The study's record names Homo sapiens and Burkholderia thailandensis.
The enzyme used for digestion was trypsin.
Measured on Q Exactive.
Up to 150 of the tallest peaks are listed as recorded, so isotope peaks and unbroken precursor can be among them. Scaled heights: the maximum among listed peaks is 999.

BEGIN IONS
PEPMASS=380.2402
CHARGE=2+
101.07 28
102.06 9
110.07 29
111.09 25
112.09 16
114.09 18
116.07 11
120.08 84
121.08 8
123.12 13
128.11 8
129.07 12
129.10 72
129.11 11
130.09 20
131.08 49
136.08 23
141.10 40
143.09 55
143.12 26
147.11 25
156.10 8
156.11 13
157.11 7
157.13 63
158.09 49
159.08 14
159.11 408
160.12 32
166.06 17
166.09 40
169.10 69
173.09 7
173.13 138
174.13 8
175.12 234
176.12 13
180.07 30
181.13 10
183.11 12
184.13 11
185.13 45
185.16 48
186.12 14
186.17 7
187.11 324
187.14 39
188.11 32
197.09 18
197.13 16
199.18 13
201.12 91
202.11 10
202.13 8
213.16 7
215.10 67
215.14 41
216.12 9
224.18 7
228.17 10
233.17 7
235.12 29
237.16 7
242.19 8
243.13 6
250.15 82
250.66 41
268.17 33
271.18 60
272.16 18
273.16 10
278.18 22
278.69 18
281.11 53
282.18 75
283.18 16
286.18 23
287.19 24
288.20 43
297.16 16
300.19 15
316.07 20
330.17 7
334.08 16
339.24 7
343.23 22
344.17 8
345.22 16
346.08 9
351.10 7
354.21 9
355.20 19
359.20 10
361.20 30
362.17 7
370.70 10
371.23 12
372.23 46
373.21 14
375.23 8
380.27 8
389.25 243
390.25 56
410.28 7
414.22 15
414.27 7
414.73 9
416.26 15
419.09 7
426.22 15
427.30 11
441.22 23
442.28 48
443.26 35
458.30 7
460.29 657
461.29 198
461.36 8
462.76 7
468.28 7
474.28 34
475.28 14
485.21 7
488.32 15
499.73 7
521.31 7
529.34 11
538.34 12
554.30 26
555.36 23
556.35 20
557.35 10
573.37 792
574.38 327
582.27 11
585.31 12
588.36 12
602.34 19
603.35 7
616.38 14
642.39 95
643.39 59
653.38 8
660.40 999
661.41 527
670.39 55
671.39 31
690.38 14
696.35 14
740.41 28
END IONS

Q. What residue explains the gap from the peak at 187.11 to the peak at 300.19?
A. It works out to 113.08, which fits leucine or isoleucine (L/I) (residue mass 113.08).

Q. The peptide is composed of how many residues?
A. Peptide length = 7 residues.

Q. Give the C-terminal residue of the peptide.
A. Arginine (R)

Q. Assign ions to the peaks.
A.
  175.12 y1
  288.20 y2
  389.25 y3
  460.29 y4
  573.37 y5
  287.19 y5^2
  660.40 y6
  187.11 b2
  300.19 b3
  157.11 y1-H2O
  158.09 y1-NH3
  271.18 y2-NH3
  372.23 y3-NH3
  442.28 y4-H2O
  443.26 y4-NH3
  555.36 y5-H2O
  278.18 y5-H2O^2
  642.39 y6-H2O
  169.10 b2-H2O
  282.18 b3-H2O
  159.11 a2
  157.13 int LA-CO
  173.09 int AT
  173.13 int SL-CO
  183.11 int SL-H2O
  185.13 int LA
  187.14 int TL-CO
  197.13 int TL-H2O
  201.12 int SL
  215.14 int TL
  268.17 int LAT-H2O
  272.16 int SLA
  286.18 int LAT
  373.21 int SLAT
  112.09 imm(R-NH3)
  129.11 imm(R)
  160.12 a2+i
  174.13 int SL-CO+i
  176.12 y1+i
  188.11 b2+i
  202.13 int SL+i
  283.18 b3-H2O+i
  390.25 y3+i
  461.29 y4+i
  574.38 y5+i
  643.39 y6-H2O+i
  661.41 y6+i

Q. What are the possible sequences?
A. VSLATLR
P(correct): 99%

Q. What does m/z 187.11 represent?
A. You are looking at b2 at m/z 187.11, which corresponds to the first 2 residues (VS), charge 1+.